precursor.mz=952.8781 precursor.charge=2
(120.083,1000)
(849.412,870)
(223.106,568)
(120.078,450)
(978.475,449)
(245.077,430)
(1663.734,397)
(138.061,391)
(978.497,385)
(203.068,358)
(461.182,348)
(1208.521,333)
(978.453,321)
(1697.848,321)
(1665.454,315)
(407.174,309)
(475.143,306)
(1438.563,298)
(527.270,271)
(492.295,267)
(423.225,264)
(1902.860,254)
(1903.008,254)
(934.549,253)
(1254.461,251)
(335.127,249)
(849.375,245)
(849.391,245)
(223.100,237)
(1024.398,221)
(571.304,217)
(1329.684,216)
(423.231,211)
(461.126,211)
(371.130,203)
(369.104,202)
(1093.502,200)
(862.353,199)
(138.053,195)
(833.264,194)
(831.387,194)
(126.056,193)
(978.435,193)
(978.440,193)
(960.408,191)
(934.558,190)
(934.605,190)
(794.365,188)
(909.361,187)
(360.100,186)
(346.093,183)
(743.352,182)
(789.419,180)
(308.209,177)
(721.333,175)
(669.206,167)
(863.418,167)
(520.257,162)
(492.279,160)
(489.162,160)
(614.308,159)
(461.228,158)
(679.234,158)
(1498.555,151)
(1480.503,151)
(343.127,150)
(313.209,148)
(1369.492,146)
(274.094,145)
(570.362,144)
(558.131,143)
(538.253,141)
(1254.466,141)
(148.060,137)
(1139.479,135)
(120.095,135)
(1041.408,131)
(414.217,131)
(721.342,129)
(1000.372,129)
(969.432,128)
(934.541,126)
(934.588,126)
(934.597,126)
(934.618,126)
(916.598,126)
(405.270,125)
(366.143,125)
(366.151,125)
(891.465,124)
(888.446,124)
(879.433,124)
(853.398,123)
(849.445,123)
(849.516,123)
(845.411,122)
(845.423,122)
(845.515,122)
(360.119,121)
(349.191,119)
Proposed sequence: SPPPLDNGAEDDDDDEFG
Posterior probability: 0.90
Alternative assignments: none close
Molecular formula: C78H109N19O37
Calculated mass: 1903.7232 Da
Explained intensity: 23%
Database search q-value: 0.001
Organism: Homo sapiens
Observed mass: 1903.742 Da
Peaks accounted for:
120.08 → immonium F
223.11 → y2
346.09 → int(DDD)
360.10 → int(EDD)
423.23 → int(PPLD)
492.28 → b5
679.23 → y6-H2O
721.34 → b7
831.39 → b9-H2O
849.41 → b9
960.41 → b10-H2O
978.45 → b10
1093.50 → b11
1208.52 → b12
1438.56 → b14

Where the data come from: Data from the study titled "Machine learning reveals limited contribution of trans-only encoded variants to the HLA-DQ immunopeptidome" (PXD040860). Origin (species): Homo sapiens. The sample: run type: fraction series; strain: IHW09063; material: HLA-homozygous B lymphoblastoid cells; medium: RPMI with 15% fetal bovine serum and sodium pyruvate; extract: HLA-DQ-bound peptides (SPVL3 antibody affinity eluate); fraction: RP-HPLC fraction 19. Protease digestion: not performed. Mass spectrometer: TripleTOF 5600.